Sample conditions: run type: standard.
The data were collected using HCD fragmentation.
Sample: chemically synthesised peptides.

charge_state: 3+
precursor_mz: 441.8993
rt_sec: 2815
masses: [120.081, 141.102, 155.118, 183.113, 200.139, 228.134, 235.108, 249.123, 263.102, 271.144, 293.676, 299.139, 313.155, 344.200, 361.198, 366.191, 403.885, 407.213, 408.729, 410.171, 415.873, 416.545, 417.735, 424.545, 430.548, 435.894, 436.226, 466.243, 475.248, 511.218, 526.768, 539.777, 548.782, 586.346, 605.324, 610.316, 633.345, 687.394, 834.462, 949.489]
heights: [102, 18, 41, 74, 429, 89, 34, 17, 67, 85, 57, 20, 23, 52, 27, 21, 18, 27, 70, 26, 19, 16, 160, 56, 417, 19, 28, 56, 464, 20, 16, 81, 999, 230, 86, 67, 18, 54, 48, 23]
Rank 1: NLFDFTPKWR
Confidence in the match: 0.99
Modifications: none
Molecular formula: C64H90N16O15
Precursor mass error: -0.8 ppm
Residues the ladder does not order: P7-K8, W9-R10
Interpreted peaks: [(120.08, "immonium F"), (200.14, "a(2)"), (228.13, "b(2)"), (235.11, "FD-CO internal"), (249.12, "FT internal"), (263.10, "FD internal"), (293.68, "y(4)²⁺"), (344.20, "y(5)²⁺"), (361.20, "y(2)"), (366.19, "y(8)³⁺"), (403.89, "y(9)³⁺"), (408.73, "y(6)-H2O²⁺"), (410.17, "FDF internal"), (417.74, "y(6)²⁺"), (435.89, "precursor-H2O³⁺"), (436.23, "precursor-NH3³⁺"), (466.24, "y(7)-H2O²⁺"), (475.25, "y(7)²⁺"), (511.22, "FDFT internal"), (539.78, "y(8)-H2O²⁺"), (548.78, "y(8)²⁺"), (586.35, "y(4)"), (605.32, "y(9)²⁺"), (687.39, "y(5)"), (834.46, "y(6)"), (949.49, "y(7)")]